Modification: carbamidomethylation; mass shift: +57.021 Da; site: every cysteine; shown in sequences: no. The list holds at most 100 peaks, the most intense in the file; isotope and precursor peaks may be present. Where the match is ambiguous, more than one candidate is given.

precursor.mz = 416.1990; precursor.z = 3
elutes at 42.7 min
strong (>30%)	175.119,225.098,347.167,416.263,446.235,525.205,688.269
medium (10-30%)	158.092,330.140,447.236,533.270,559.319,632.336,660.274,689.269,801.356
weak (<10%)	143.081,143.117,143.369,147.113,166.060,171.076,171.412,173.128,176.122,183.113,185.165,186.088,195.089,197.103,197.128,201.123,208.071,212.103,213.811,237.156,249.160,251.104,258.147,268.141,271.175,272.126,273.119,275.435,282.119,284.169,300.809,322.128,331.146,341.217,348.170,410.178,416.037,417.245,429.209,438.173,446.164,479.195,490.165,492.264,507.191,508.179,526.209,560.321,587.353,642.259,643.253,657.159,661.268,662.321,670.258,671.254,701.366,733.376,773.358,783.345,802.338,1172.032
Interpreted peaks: 175.119 is y1; 347.167 is y3; 446.235 is y4; 559.319 is y5; 225.098 is b2; 282.119 is b3; 410.178 is b4; 525.205 is b5; 688.269 is b6; 801.356 is b7; 158.092 is y1-NH3; 273.119 is y2-NH3; 330.140 is y3-NH3; 429.209 is y4-NH3; 507.191 is b5-H2O; 508.179 is b5-NH3; 670.258 is b6-H2O; 783.345 is b7-H2O; 197.103 is a2; 660.274 is a6; 773.358 is a7; 186.088 is internal GQ; 195.089 is internal HG; 272.126 is internal VGN(+0.98); 438.173 is internal HGQD; 176.122 is y1 13C; 331.146 is y3-NH3 13C; 348.170 is y3 13C; 447.236 is y4 13C; 526.209 is b5 13C; 560.321 is y5 13C; 689.269 is b6 13C
Match: SHGQDYLVGN(+0.98)R - 99%
PTMs: deamidation on N10
Theoretical neutral mass: 1245.5738 Da
Error: +1.1 ppm
Intensity explained: 72%
Bonds covered: 8 of 10
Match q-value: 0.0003

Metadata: Species sampled: Rattus norvegicus. Conditions of this sample: strain: Sprague-Dawley; material: liver; treatment: none (standard diet alone); dose: 0 mg/kg body weight; medium: standard diet; time: 12 weeks. The digest was prepared with trypsin. Instrument = Q Exactive; fragmentation = HCD.